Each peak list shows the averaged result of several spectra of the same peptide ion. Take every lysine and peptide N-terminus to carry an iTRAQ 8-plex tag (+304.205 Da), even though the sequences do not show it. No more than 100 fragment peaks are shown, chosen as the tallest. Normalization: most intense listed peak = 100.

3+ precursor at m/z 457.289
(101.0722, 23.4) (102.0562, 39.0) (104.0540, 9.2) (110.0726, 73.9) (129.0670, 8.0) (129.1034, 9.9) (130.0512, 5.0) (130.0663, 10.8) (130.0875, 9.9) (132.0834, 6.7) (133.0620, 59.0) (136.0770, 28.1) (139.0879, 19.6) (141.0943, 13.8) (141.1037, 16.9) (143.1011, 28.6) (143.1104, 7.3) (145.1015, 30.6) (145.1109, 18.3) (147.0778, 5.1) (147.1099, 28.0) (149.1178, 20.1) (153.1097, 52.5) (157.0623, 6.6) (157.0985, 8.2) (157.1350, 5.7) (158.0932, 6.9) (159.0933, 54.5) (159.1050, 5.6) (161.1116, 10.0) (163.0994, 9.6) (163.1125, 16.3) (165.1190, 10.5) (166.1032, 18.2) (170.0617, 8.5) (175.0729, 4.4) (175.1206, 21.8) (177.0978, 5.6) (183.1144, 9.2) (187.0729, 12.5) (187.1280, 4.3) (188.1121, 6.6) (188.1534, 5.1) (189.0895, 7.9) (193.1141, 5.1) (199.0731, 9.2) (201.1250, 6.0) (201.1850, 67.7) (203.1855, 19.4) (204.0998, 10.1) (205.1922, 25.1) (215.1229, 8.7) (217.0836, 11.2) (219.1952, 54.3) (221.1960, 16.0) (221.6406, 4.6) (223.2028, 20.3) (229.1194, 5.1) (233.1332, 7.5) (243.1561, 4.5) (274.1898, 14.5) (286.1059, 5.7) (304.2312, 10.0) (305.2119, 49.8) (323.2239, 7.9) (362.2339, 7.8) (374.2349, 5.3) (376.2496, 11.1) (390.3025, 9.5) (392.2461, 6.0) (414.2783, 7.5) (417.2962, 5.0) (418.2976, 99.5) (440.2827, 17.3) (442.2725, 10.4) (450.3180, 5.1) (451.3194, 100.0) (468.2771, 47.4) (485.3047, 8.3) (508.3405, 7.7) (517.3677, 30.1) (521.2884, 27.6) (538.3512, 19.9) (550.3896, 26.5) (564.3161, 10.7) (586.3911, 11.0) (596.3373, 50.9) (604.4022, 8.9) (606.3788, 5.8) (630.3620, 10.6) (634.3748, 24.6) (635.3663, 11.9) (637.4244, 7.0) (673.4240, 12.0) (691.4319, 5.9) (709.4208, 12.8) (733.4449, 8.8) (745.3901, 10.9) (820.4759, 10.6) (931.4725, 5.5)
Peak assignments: E immonium = 102.0562; intact tag = 305.2119; a1 = 390.3025; b1 = 418.2976; y1 = 451.3194; y6-NH3^2 = 468.2771; b2 = 517.3677; y2 = 550.3896; b3-H2O = 586.3911; b3 = 604.4022; b4-H2O = 673.4240; b4 = 691.4319; b5 = 820.4759
Call: LVSSEVK, probability 0.99
Modified residues: only the fixed ones | Share of listed intensity explained: 25% | Bonds covered: 6 of 6 | Source protein: DNA gyrase subunit B (gyrB, P0AES6) | Location: 340-346 | Protein's organism: Escherichia coli

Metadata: The sample was sourced from Escherichia coli. Fragmentation type: HCD.